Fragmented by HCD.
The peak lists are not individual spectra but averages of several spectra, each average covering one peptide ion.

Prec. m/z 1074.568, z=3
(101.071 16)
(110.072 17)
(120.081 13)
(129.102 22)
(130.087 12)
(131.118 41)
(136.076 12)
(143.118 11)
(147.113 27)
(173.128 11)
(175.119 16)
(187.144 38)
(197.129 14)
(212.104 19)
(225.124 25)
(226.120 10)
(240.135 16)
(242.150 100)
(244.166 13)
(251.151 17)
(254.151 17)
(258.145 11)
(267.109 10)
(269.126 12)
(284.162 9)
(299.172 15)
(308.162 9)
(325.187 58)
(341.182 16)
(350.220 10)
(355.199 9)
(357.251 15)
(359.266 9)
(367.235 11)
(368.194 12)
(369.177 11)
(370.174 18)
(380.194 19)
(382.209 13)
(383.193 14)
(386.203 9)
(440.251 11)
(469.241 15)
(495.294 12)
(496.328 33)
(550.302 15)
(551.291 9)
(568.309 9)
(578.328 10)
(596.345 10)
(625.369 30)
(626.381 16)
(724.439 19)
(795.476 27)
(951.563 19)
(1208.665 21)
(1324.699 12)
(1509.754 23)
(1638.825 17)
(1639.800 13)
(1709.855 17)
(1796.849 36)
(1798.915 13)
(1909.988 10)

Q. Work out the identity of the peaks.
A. y1 at 147.113; y3 at 359.266; y4 at 496.328; y5 at 625.369; y6 at 724.439; y7 at 795.476; y8 at 951.563; y10 at 1208.665; y13 at 1509.754; y14 at 1638.825; y15 at 1709.855; y16 at 1796.849; y17 at 1909.988; b2 at 242.150; b6 at 626.381; y1-H2O at 129.102; y1-NH3 at 130.087; b2-NH3 at 225.124; b3-H2O at 325.187; b5-H2O at 495.294; internal GTV-H2O at 240.135; internal HL at 251.151; internal GTV at 258.145; internal EH at 267.109; internal HLV at 350.220; internal EHL at 380.194; internal QGTV at 386.203; imm(Q) at 101.071; imm(H) at 110.072

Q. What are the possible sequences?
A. LQTLGLTQGTVVTISAEGEDEQK(+27.99)AVEHLVK
Assignment confidence: 99%
Not ruled out: n/a

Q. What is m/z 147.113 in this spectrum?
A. Peak at m/z 147.113, assigned y1: the last residue (K), charge 1+.

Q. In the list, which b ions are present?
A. b2 and b6.

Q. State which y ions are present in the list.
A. y1, y3, y4, y5, y6, y7, y8, y10, y13, y14, y15, y16 and y17.

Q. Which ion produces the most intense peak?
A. The ion at m/z 242.150 is b2, corresponding to the first 2 residues (LQ), charge 1+.